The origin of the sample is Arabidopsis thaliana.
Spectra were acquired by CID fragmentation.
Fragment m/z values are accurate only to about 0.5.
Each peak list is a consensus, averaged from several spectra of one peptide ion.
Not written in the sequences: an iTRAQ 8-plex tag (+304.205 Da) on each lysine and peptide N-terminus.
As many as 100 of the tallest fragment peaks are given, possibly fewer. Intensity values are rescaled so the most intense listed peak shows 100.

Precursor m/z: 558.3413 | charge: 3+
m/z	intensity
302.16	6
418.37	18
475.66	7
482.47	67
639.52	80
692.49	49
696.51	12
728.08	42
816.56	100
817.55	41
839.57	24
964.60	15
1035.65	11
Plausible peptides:
- LVVAEFATSK: 90%
Mods: only the fixed ones; Chemical formula: C63[13C]14H129N17[15N]2O21; Intensity explained: 80%; Backbone bonds with an ion: 4 of 9; Protein match: Thioredoxin-like protein CDSP32, chloroplastic (CDSP32, Q9SGS4); Position in protein: 95-104; Order not fixed by the main ion series: V2-E5, T8-K10
Peak labels: 816.56 = b5; 639.52 = y3; 482.47 = b6²⁺; 692.49 = y4-H2O; 817.55 = b5 M+1; 839.57 = y5-H2O; 418.37 = b1